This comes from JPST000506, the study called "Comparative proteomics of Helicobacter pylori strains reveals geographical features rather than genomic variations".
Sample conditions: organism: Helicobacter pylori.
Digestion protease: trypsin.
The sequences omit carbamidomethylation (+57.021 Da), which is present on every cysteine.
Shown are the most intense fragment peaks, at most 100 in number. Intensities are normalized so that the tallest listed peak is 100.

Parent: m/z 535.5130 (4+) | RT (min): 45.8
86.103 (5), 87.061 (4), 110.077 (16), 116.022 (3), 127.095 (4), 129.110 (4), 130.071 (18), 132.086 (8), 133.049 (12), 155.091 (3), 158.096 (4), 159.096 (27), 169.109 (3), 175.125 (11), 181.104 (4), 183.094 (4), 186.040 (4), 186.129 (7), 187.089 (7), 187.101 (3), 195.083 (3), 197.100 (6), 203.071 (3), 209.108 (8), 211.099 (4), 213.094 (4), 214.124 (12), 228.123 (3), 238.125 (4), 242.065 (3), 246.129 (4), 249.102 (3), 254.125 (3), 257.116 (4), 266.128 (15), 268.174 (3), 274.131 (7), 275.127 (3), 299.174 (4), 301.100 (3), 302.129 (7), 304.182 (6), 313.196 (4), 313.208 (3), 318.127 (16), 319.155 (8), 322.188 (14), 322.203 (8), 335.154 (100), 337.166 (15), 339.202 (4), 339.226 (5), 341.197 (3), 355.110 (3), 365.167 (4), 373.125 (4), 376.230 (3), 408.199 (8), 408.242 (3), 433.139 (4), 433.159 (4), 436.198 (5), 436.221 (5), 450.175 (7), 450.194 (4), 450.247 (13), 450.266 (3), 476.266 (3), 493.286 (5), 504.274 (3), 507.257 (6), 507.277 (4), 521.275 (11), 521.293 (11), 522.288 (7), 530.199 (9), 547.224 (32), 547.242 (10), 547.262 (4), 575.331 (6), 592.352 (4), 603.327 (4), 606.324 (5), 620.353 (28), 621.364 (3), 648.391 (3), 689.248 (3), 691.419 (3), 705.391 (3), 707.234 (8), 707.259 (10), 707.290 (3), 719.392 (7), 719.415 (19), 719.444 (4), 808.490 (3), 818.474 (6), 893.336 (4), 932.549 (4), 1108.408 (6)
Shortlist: {"IAHQAVVVNVGASWCPDCR": 0.99}
PTMs: only the fixed ones
Elemental formula: C91H143N29O27S2
Calculated mass: 2138.0150 Da
Precursor mass error: +3.7 ppm
Explained intensity: 50%
Cleavages seen: 14 of 18
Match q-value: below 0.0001
Precursor neutral mass: 2138.023 Da
Order not fixed by the main ion series: I1-H3, G11-S13
Identified fragments: 129.110: immonium R, 158.096: y1-NH3, 175.125: y1, 238.125: int(HQ-CO), 266.128: int(HQ), 299.174: int(QAV), 304.182: b3-H2O, 318.127: y2-NH3, 322.188: b3, 335.154: y2, 337.166: int(AHQ), 408.199: int(AHQA), 433.159: y3-NH3, 450.175: y3, 450.247: b4, 493.286: a5, 504.274: b5-NH3, 521.275: b5, 530.199: y4-NH3, 547.224: y4, 592.352: a6, 603.327: b6-NH3, 620.353: b6, 621.364: b6+i, 689.248: y5-H2O, 691.419: a7, 707.259: y5, 719.415: b7, 818.474: b8, 893.336: y6, 932.549: b9, 1108.408: y9